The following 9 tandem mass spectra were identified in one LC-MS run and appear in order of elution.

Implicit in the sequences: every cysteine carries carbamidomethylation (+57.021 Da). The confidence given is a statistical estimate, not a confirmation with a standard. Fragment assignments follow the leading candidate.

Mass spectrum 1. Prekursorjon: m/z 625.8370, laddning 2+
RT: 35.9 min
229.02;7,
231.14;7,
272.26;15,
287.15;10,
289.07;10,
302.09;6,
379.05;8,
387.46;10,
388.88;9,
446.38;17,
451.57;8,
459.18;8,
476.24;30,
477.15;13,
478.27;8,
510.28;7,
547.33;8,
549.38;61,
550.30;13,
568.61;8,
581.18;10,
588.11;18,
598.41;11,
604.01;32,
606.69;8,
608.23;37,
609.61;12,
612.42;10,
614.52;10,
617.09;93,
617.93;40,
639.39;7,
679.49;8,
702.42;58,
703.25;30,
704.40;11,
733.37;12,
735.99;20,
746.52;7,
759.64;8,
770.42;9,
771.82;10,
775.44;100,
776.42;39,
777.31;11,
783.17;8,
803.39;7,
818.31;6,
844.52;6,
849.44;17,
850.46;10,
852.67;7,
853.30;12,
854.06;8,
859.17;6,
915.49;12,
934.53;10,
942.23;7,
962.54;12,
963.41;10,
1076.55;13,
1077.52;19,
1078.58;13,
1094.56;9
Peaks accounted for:
y2 +NR 289.07
y4 +FL 549.38
y6 +PE 775.44
y8 +FR 1078.58
b4 476.24
b5++ +P 287.15
b6 +E 702.42
b7 +F 849.44
b8 +L 962.54
b9 +N 1076.55
b3-H2O 302.09
b4-NH3 459.18
a8 934.53
parent-H2O++ 617.09
b4 isotope 477.15
y4 isotope 550.30
b6 isotope 703.25
y6 isotope 776.42
b7 isotope 850.46
Best hit: ATFRPEFLNR
Confidence: 0.99
Competing matches: none found
Mods: none | Formula: C57H87N17O15 | Calculated monoisotopic mass: 1249.6568 Da | Explained intensity: 51% | Taxon: Cutibacterium granulosum

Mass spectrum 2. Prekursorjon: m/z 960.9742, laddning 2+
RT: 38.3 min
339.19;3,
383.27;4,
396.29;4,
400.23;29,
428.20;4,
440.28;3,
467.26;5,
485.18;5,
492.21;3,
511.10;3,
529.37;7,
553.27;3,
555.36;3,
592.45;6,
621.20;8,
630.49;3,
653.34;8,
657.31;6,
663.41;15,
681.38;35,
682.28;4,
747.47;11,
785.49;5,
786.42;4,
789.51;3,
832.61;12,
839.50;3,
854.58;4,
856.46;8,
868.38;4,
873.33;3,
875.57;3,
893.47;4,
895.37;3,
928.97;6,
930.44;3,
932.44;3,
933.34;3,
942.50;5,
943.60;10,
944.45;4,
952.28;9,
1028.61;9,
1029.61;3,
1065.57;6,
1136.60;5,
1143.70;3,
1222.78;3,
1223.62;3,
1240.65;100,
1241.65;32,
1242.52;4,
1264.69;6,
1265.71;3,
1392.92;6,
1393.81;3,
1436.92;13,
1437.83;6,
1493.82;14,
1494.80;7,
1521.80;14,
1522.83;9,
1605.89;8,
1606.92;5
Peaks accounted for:
y4 400.23
y5 +E 529.37
y6 +Q 657.31
y7 +Q 785.49
y8 +A 856.46
y10 +AT 1028.61
y11 +D 1143.70
y12 +P 1240.65
y14 +PV 1436.92
y15 +G 1493.82
y15++ 747.47
y17++ +GL 832.61
b5 428.20
b6 +G 485.18
b8 +PV 681.38
b10 +PD 893.47
b12 +AT 1065.57
b13 +A 1136.60
b14 +Q 1264.69
b16 +QE 1521.80
y4-NH3 383.27
y8-NH3 839.50
y12-NH3 1223.62
b6-H2O 467.26
b8-H2O 663.41
b10-H2O 875.57
a8 653.34
parent-H2O++ 952.28
b8 isotope 682.28
y10 isotope 1029.61
y12 isotope 1241.65
b14 isotope 1265.71
y14 isotope 1437.83
y15 isotope 1494.80
b16 isotope 1522.83
Best hit: ADAGLGPVPDATAQQEPGAR
Confidence: 0.99
Competing matches: none found
Mods: none | Formula: C80H129N25O30 | Calculated monoisotopic mass: 1919.9337 Da | Explained intensity: 77% | Taxon: Cutibacterium granulosum

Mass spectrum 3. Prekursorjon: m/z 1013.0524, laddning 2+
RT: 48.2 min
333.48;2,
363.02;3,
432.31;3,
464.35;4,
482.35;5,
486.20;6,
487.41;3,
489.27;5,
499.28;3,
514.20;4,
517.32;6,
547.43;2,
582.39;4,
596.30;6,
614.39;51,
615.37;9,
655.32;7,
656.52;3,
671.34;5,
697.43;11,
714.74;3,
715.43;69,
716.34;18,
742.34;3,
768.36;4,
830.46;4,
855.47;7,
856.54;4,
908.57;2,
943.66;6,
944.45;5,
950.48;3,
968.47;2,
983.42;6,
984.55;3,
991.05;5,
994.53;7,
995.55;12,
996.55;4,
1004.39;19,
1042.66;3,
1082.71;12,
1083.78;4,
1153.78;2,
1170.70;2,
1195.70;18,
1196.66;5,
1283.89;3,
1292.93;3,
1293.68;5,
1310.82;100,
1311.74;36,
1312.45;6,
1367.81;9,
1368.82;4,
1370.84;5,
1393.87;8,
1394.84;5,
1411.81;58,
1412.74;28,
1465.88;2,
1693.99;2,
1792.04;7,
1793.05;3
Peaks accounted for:
y5 517.32
y6 +P 614.39
y7 +T 715.43
y8 +D 830.46
y9 +L 943.66
y10 +V 1042.66
y11 +Q 1170.70
y12 +I 1283.89
y13 +S 1370.84
b6 655.32
b7 +S 742.34
b8 +I 855.47
b9 +Q 983.42
b10 +V 1082.71
b11 +L 1195.70
b12 +D 1310.82
b13 +T 1411.81
b17 1792.04
y5-H2O 499.28
y6-H2O 596.30
y7-H2O 697.43
y14-H2O 1465.88
b12-NH3 1293.68
b13-H2O 1393.87
parent-H2O++ 1004.39
y6 isotope 615.37
b6 isotope 656.52
y7 isotope 716.34
b8 isotope 856.54
b9 isotope 984.55
b10 isotope 1083.78
b11 isotope 1196.66
b12 isotope 1311.74
b13 isotope 1412.74
b17 isotope 1793.05
Best hit: RGEQALSIQVLDTPPSVSK
Confidence: 0.99
Competing matches: none found
Mods: none | Formula: C87H149N25O30 | Calculated monoisotopic mass: 2024.0902 Da | Explained intensity: 81% | Taxon: Cutibacterium granulosum

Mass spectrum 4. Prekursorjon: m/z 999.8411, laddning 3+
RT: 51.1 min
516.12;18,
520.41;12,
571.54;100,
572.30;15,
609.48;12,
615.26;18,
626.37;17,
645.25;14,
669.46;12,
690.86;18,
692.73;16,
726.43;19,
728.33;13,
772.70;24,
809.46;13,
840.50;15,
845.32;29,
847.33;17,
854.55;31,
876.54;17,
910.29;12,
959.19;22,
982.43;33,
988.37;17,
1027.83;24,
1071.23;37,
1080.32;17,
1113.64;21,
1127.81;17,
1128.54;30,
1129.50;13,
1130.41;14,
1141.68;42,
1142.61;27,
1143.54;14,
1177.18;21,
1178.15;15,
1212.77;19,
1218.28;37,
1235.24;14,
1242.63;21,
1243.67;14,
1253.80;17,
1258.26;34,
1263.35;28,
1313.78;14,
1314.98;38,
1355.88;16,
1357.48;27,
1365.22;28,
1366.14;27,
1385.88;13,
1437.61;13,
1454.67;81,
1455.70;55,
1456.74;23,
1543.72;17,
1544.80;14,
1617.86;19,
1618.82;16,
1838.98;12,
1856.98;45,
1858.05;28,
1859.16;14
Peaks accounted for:
y4 516.12
y9 1141.68
y9++ 571.54
y17++ 959.19
y18++ +H 1027.83
y19++ +S 1071.23
y20++ +L 1127.81
y21++ +V 1177.18
y22++ +A 1212.77
y23++ +T 1263.35
b8 645.25
b20 1856.98
b27++ 1355.88
b9-H2O 726.43
b20-H2O 1838.98
y11 or y24++ 1313.78
y9 isotope 1142.61
b20 isotope 1858.05
Best hit: AAAGTTTAVLSHSFGQIAGDPEENRVELR
Confidence: 0.90
Competing matches: none found
Mods: none | Formula: C127H205N39O45 | Calculated monoisotopic mass: 2996.4952 Da | Explained intensity: 34% | Taxon: Cutibacterium granulosum

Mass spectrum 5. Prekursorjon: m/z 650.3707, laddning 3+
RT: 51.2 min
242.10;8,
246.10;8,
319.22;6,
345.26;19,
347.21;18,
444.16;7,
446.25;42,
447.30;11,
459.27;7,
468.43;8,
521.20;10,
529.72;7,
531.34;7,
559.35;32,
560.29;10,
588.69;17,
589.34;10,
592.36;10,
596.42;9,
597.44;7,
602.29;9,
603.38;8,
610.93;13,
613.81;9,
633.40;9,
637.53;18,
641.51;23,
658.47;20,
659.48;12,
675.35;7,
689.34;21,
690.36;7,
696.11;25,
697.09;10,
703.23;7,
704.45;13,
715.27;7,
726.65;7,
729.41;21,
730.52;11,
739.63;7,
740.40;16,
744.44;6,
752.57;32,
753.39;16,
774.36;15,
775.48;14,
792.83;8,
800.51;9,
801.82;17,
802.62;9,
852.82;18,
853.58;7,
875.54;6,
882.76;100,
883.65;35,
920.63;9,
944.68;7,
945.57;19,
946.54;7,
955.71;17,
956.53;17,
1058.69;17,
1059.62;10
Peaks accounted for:
y2 +AR 246.10
y3 +T 347.21
y4 +V 446.25
y5 +L 559.35
y6 +V 658.47
y7 +A 729.41
y17++ 882.76
b9++ 468.43
b12++ +GDI 610.93
b14++ +AV 696.11
b15++ +L 752.57
b16++ +V 801.82
b17++ +T 852.82
b9-H2O++ 459.27
b13-H2O++ 637.53
y4 isotope 447.30
y5 isotope 560.29
y7 isotope 730.52
Best hit: GQPSRPLQAGDIAVLVTAR
Confidence: 0.99
Competing matches: none found
Mods: none | Formula: C84H145N27O26 | Calculated monoisotopic mass: 1948.0854 Da | Explained intensity: 44% | Taxon: Cutibacterium granulosum

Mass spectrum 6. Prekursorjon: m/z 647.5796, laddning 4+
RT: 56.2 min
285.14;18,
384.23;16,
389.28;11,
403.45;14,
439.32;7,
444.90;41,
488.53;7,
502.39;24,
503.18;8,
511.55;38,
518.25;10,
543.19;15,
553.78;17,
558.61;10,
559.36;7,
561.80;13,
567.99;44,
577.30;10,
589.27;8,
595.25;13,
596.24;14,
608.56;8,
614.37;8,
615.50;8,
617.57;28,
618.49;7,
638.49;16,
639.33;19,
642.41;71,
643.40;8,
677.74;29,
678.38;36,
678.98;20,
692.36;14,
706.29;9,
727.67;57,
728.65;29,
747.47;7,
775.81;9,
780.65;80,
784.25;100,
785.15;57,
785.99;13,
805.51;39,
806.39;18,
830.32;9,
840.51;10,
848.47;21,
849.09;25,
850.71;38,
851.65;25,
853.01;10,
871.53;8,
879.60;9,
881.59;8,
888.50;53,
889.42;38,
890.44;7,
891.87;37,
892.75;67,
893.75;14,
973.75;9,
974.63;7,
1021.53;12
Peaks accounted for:
y5 577.30
y6 +D 692.36
y8 +PV 888.50
y8++ 444.90
y12++ 677.74
y13++ +V 727.67
y14++ +I 784.25
y15++ +E 848.47
y16++ +S 891.87
y16+++ 595.25
y17++ +Y 973.75
y22+++ 830.32
b5 543.19
b6 +V 642.41
b7 +Y 805.51
b7++ 403.45
b9 +SE 1021.53
b9++ 511.55
b10++ +I 567.99
b11++ +V 617.57
b15++ 850.71
y8-NH3 871.53
b4-NH3 439.32
b11-H2O++ 608.56
b6 isotope 643.40
b7 isotope 806.39
y8 isotope 889.42
Best hit: VREASVYSEIVPHTMPVDDMLAK
Confidence: 0.99
Competing matches: none found
Mods: none | Formula: C113H183N29O36S2 | Calculated monoisotopic mass: 2586.2822 Da | Explained intensity: 54% | Taxon: Cutibacterium granulosum

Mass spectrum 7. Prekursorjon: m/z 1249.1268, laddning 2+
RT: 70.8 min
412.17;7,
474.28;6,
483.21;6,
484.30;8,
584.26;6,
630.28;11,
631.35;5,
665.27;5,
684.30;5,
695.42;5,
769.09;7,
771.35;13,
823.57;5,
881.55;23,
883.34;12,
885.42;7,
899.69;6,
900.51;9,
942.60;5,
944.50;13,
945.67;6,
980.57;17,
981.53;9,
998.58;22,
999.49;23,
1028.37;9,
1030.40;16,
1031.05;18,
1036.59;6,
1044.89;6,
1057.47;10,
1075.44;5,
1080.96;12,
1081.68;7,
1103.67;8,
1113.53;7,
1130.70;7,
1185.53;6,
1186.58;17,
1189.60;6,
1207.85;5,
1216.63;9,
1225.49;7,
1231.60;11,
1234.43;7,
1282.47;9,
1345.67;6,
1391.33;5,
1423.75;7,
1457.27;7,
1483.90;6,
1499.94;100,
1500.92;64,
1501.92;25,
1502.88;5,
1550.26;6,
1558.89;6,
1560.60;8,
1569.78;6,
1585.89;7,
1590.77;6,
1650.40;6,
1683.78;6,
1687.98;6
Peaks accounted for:
y9 944.50
y10 +L 1057.47
y11 +E 1186.58
y14 +PES 1499.94
b6 584.26
b9 +WEV 998.58
b8-H2O 881.55
b9-H2O 980.57
b13-NH3 1423.75
y9 isotope 945.67
y14 isotope 1500.92
Best hit: IVGEGQWEVPESELGDLNVIDAK
Confidence: 0.90
Competing matches: none found
Mods: none | Formula: C110H173N27O39 | Calculated monoisotopic mass: 2496.2384 Da | Explained intensity: 40%

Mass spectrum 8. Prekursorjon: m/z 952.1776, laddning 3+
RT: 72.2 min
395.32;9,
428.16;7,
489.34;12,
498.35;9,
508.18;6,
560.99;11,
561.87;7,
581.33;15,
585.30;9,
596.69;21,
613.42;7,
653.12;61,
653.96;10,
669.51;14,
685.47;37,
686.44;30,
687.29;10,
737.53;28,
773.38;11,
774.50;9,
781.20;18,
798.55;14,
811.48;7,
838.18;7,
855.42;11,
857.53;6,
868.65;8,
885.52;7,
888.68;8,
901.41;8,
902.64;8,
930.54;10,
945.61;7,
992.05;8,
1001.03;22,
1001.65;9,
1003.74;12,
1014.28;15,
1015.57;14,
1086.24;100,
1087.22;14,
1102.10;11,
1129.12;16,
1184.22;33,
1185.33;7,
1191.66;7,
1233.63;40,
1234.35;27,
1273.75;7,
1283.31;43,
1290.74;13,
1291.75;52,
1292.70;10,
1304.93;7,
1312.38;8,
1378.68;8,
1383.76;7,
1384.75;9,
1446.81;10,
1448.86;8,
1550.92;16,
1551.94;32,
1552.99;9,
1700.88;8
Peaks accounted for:
y5 489.34
y7 +PV 685.47
y8 +L 798.55
y9 +G 855.42
y16 1550.92
b4 498.35
b7 +AWL 868.65
b9++ +HD 560.99
b10 +A 1191.66
b10++ 596.69
b11 +L 1304.93
b11++ 653.12
b23++ 1233.63
b12-H2O 1383.76
b12-NH3 1384.75
b14-H2O 1551.94
b24-H2O++ 1273.75
b14-H2O isotope 1552.99
Best hit: RLVEAWLHDALPAPESDVGLPVVVGQS
Confidence: 0.90
Competing matches: none found
Mods: none | Formula: C129H204N34O39 | Calculated monoisotopic mass: 2853.5025 Da | Explained intensity: 31%

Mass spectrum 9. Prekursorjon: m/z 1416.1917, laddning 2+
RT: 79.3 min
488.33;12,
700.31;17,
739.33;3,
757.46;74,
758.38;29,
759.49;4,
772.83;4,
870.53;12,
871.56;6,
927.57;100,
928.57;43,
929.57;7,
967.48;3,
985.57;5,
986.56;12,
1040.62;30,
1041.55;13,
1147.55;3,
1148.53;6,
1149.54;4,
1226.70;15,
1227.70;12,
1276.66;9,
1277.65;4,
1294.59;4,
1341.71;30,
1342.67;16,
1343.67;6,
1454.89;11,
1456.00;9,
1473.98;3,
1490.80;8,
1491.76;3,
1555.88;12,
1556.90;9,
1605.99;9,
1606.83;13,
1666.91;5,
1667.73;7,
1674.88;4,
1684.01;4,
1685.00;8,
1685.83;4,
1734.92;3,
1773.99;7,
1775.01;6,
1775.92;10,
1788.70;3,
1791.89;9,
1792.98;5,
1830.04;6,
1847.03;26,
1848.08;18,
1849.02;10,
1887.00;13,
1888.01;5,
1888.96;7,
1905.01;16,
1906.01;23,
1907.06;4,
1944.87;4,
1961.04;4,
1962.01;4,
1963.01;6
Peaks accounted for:
y4 488.33
y6 +PD 700.31
y7 +G 757.46
y8 +L 870.53
y9 +G 927.57
y10 +L 1040.62
y11 +W 1226.70
y12 +D 1341.71
y13 +L 1454.89
y14 +T 1555.88
y15 +Q 1684.01
y16 +Y 1847.03
b9 985.57
b10 +Y 1148.53
b11 +Q 1276.66
b13 +TL 1490.80
b14 +D 1605.99
b15 +W 1791.89
b16 +L 1905.01
b17 +G 1962.01
y7-H2O 739.33
y15-NH3 1666.91
y16-NH3 1830.04
b9-H2O 967.48
b15-H2O 1773.99
b16-H2O 1887.00
b17-NH3 1944.87
y7 isotope 758.38
y8 isotope 871.56
y9 isotope 928.57
y10 isotope 1041.55
b10 isotope 1149.54
y11 isotope 1227.70
b11 isotope 1277.65
y12 isotope 1342.67
y13 isotope 1456.00
b13 isotope 1491.76
y14 isotope 1556.90
b15 isotope 1792.98
y16 isotope 1848.08
Best hit: LVEGSEEQIYQTLDWLGLGPDESPR
Confidence: 0.99
Competing matches: none found
Mods: none | Formula: C125H191N31O44 | Calculated monoisotopic mass: 2830.3661 Da | Explained intensity: 79% | Taxon: Cutibacterium granulosum

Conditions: Sample organism: Cutibacterium granulosum DSM 20700. Cleavage enzyme: trypsin. For these measurements the instrument was Orbitrap Fusion Lumos and fragmentation was done by CID. Fragment masses are of low resolution, good to about 0.5 m/z.